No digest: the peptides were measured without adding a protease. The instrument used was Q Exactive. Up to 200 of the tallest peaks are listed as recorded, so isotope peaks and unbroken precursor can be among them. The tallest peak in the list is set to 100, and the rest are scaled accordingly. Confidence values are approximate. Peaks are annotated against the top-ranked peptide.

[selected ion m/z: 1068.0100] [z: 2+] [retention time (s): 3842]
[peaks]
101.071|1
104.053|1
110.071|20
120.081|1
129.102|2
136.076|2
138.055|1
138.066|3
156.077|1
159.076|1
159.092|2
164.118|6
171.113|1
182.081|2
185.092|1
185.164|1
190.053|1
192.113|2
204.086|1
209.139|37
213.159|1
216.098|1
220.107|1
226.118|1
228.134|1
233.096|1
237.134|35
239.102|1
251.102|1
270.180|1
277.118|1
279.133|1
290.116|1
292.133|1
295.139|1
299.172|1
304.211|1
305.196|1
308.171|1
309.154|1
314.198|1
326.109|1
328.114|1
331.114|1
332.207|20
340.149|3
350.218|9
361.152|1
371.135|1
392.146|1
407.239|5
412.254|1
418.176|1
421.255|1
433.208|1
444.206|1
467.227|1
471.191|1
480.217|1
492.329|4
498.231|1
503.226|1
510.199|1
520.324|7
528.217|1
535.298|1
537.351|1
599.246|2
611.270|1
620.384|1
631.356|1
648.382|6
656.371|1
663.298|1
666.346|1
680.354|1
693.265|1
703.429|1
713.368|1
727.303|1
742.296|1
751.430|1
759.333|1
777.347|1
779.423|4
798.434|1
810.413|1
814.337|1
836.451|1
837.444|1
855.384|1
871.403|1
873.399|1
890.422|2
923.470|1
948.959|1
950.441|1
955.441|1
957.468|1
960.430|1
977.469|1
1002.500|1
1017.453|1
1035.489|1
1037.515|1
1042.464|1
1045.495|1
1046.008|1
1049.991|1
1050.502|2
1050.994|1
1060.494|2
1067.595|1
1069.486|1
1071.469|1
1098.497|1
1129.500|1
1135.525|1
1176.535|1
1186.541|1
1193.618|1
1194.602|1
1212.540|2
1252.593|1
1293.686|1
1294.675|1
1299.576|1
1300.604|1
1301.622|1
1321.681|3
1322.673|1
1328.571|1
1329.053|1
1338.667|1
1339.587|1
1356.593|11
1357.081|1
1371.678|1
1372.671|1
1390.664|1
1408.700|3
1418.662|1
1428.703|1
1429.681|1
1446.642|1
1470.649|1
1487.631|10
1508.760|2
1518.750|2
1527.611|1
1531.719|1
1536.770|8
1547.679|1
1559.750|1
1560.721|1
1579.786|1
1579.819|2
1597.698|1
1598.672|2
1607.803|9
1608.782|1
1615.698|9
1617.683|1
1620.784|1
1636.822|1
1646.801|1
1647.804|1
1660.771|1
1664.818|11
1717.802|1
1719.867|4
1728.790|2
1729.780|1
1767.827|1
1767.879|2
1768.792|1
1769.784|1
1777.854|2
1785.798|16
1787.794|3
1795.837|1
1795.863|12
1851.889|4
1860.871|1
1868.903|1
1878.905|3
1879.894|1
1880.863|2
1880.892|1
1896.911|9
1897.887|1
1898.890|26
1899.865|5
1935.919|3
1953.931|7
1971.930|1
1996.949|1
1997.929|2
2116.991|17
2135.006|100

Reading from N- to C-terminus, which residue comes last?
Y, that is, tyrosine.

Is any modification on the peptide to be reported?
None to report.

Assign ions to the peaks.
y1+ +Y = 182.081 | y2+ +G = 239.102 | y3+ +T = 340.149 | y4+ +M = 471.191 | y6+ +AG = 599.246 | y7+ +Q = 727.303 | y8+ +S = 814.337 | y11+ +RGA = 1098.497 | y12+ +N = 1212.540 | y13+ +S = 1299.576 | y14+ +G = 1356.593 | y15+ +M = 1487.631 | y16+ +Q = 1615.698 | y17+ +L = 1728.790 | y18+ +G = 1785.798 | y19+ +I = 1898.890 | b2+ +HV = 237.134 | b3+ +I = 350.218 | b4+ +G = 407.239 | b5+ +L = 520.324 | b6+ +Q = 648.382 | b7+ +M = 779.423 | b8+ +G = 836.451 | b9+ +S = 923.470 | b10+ +N = 1037.515 | b11+ +R = 1193.618 | b13+ +GA = 1321.681 | b14+ +S = 1408.700 | b15+ +Q = 1536.770 | b16+ +A = 1607.803 | b17+ +G = 1664.818 | b18+ +M = 1795.863 | b19+ +T = 1896.911 | b19++ = 948.959 | b20+ +G = 1953.931 | b20++ = 977.469 | y5-H2O+ = 510.199 | y16-NH3+ = 1598.672 | y19-H2O+ = 1880.863 | b3-H2O+ = 332.207 | b6-NH3+ = 631.356 | b15-H2O+ = 1518.750 | b17-H2O+ = 1646.801 | b17-NH3+ = 1647.804 | b18-H2O+ = 1777.854 | b19-H2O+ = 1878.905 | b20-H2O+ = 1935.919 | a2+ = 209.139 | a5+ = 492.329 | a6+ = 620.384 | a7+ = 751.430 | a13+ = 1293.686 | a17+ = 1636.822 | a18+ = 1767.879 | prec+ = 2135.006 | internal AS = 159.076 | internal IG = 171.113 | internal VI-CO = 185.164 | internal VI = 213.159 | internal SQ = 216.098 | internal MT = 233.096 | internal VIG = 270.180 | internal GMT = 290.116 | internal GLQ = 299.172 | internal AGMT = 361.152 | internal IGLQ = 412.254 | imm. Q = 101.071 | imm. M = 104.053 | imm. H = 110.071 | imm. Y = 136.076 | b13+ iso1 = 1322.673 | y17+ iso1 = 1729.780 | b19-H2O+ iso1 = 1879.894 | b19-H2O+ iso2 = 1880.892

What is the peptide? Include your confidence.
#1 HVIGLQMGSNRGASQAGMTGY, probability 99%

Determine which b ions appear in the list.
b2, b3, b4, b5, b6, b7, b8, b9, b10, b11, b13, b14, b15, b16, b17, b18, b19 and b20.

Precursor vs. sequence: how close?
theoretical_mz=1068.0097; error=+0.3 ppm.

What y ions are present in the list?
y1, y2, y3, y4, y6, y7, y8, y11, y12, y13, y14, y15, y16, y17, y18 and y19.

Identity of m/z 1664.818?
m/z 1664.818 is assigned as b17+, that is, the first 17 residues (HVIGLQMGSNRGASQAG), charge 1+.